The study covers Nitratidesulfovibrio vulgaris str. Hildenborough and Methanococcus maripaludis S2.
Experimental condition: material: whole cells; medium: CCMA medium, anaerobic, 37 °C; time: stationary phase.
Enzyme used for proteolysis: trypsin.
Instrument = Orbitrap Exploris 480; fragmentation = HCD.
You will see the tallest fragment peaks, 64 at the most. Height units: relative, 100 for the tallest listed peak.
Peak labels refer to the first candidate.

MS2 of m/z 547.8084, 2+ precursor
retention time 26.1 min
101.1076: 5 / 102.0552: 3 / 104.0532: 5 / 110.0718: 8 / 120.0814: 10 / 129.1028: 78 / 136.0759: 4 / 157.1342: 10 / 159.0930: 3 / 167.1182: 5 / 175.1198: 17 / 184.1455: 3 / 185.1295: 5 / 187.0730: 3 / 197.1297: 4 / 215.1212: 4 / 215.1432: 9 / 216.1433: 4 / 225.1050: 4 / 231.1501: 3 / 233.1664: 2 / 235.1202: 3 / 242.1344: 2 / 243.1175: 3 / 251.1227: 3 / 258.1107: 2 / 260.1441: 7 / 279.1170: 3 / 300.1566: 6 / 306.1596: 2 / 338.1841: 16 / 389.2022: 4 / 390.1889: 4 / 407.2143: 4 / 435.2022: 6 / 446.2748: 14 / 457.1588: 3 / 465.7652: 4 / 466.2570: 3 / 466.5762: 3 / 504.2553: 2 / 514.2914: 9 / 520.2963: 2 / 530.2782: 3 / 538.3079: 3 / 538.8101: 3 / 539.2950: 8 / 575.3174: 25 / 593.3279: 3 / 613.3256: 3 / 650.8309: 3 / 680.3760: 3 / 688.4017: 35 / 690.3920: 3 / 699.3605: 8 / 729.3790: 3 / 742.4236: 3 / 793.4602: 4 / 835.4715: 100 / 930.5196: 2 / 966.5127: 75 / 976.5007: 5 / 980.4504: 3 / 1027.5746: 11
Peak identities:
175.1198 → y1+ +R
446.2748 → y4+ +SLA
575.3174 → y5+ +E
688.4017 → y6+ +L
835.4715 → y7+ +F
966.5127 → y8+ +M
260.1441 → b2+ +KM
407.2143 → b3+ +F
520.2963 → b4+ +L
242.1344 → b2-H2O+
243.1175 → b2-NH3+
389.2022 → b3-H2O+
390.1889 → b3-NH3+
101.1076 → a1+
539.2950 → precursor-NH3++
251.1227 → MF-CO internal
279.1170 → MF internal
102.0552 → E immonium
104.0532 → M immonium
120.0814 → F immonium
Rank 1: KMFLESLAR, near certain, 99%
PTMs: none | Chemical formula: C49H83N13O13S | Precursor mass error: +6.2 ppm | Share of listed intensity explained: 55% | Bond coverage: 6 of 8 | Order taken from the database: S6-A8
Likely interfering peptide: LADAIMPHLKVDYR [z=3] - b2+ 185.1295, b3+ 300.1566, y2+ 338.1841, y5+ 680.3760, y6+ 793.4602, y7+ 930.5196, y8+ 1027.5746